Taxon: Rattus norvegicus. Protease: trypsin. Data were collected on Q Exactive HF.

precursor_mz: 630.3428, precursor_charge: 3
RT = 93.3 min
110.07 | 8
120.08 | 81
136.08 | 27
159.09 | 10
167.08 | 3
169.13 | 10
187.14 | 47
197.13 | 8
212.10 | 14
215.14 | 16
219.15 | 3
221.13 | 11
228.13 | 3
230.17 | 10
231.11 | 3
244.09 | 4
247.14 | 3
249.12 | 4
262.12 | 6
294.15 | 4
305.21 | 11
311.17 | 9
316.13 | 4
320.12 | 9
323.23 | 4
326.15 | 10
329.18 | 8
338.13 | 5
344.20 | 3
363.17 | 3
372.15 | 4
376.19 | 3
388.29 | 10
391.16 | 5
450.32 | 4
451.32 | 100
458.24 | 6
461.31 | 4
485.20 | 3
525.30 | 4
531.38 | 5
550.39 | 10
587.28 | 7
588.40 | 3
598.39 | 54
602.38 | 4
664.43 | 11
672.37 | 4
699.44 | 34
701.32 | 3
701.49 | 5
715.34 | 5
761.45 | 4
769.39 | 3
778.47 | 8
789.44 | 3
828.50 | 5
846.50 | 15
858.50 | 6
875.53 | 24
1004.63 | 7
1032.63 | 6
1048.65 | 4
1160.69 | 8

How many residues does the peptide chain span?
It contains 13 residues.

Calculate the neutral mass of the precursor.
The m/z less the proton mass (1.00728), all multiplied by 3, is 1888.007 Da.

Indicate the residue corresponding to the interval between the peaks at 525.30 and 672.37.
Spacing 147.07 -> phenylalanine (F), residue mass 147.07.

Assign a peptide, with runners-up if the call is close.
TLNPVFNEQFTFK[+304.2071]
Reliability: very strong

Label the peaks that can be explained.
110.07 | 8 [none]
120.08 | 81 [F immonium]
136.08 | 27 [none]
159.09 | 10 [none]
167.08 | 3 [none]
169.13 | 10 [none]
187.14 | 47 [a2]
197.13 | 8 [b2-H2O]
212.10 | 14 [int. NP]
215.14 | 16 [b2]
219.15 | 3 [int. VF-CO]
221.13 | 11 [int. FT-CO]
228.13 | 3 [int. LN]
230.17 | 10 [none]
231.11 | 3 [int. FT-H2O]
244.09 | 4 [int. NE]
247.14 | 3 [int. VF]
249.12 | 4 [int. FT]
262.12 | 6 [int. FN]
294.15 | 4 [none]
305.21 | 11 [whole tag]
311.17 | 9 [b3-H2O]
316.13 | 4 [none]
320.12 | 9 [none]
323.23 | 4 [none]
326.15 | 10 [none]
329.18 | 8 [b3]
338.13 | 5 [none]
344.20 | 3 [int. PVF]
363.17 | 3 [none]
372.15 | 4 [int. NEQ]
376.19 | 3 [none]
388.29 | 10 [none]
391.16 | 5 [int. FNE]
450.32 | 4 [none]
451.32 | 100 [y1]
458.24 | 6 [int. NPVF]
461.31 | 4 [none]
485.20 | 3 [none]
525.30 | 4 [b5]
531.38 | 5 [none]
550.39 | 10 [none]
587.28 | 7 [int. PVFNE]
588.40 | 3 [none]
598.39 | 54 [y2]
602.38 | 4 [none]
664.43 | 11 [none]
672.37 | 4 [b6]
699.44 | 34 [y3]
701.32 | 3 [none]
701.49 | 5 [none]
715.34 | 5 [int. PVFNEQ]
761.45 | 4 [none]
769.39 | 3 [b7-NH3]
778.47 | 8 [none]
789.44 | 3 [none]
828.50 | 5 [y4-H2O]
846.50 | 15 [y4]
858.50 | 6 [none]
875.53 | 24 [none]
1004.63 | 7 [none]
1032.63 | 6 [none]
1048.65 | 4 [none]
1160.69 | 8 [none]